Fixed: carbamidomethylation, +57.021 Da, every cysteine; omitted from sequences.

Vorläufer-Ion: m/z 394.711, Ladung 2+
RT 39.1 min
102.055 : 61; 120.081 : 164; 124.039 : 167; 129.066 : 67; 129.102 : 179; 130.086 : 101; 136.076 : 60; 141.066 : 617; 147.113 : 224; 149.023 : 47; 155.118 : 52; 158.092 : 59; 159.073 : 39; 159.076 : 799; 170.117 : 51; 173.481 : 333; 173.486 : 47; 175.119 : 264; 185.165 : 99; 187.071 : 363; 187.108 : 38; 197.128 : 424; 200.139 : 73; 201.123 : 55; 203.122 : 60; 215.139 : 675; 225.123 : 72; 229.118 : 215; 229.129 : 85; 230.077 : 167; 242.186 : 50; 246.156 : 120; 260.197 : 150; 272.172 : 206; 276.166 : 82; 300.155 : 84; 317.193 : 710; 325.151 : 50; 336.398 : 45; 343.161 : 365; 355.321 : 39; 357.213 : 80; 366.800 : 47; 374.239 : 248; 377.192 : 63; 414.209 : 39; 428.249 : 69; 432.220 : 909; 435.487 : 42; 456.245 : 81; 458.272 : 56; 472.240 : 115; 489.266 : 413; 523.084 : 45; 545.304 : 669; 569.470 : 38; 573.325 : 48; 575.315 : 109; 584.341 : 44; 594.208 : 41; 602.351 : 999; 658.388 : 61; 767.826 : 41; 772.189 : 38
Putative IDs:
1. GELDNLK - firm, 98%
Calculated monoisotopic mass: 787.4076 Da
Matched intensity: 37%
Bond coverage: 5 of 6
Residues the ladder does not order: G1-E2
Identified fragments: Imm-E (102.055), y1-H2O (129.102), y1-NH3 (130.086), y1 (147.113), a2 (159.076), b2 (187.071), y2-H2O (242.186), y2 (260.197), b3 (300.155), internal-LDN (343.161), y3-NH3 (357.213), y3 (374.239), internal-LDNL (456.245), y4-NH3 (472.240), y4 (489.266), y5-H2O (584.341), y5 (602.351)

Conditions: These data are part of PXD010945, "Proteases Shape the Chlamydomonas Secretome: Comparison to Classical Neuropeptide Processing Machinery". Origin (species): Chlamydomonas reinhardtii. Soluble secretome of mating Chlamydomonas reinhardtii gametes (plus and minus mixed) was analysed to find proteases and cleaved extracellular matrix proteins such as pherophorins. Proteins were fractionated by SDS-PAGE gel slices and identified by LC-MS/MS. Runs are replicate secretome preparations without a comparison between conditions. Conditions of this sample: material: soluble secretome of mating gametes; extract: SDS-PAGE gel slice, tryptic digest. The peptides come from proteins digested with trypsin. Acquired on Orbitrap Fusion with HCD.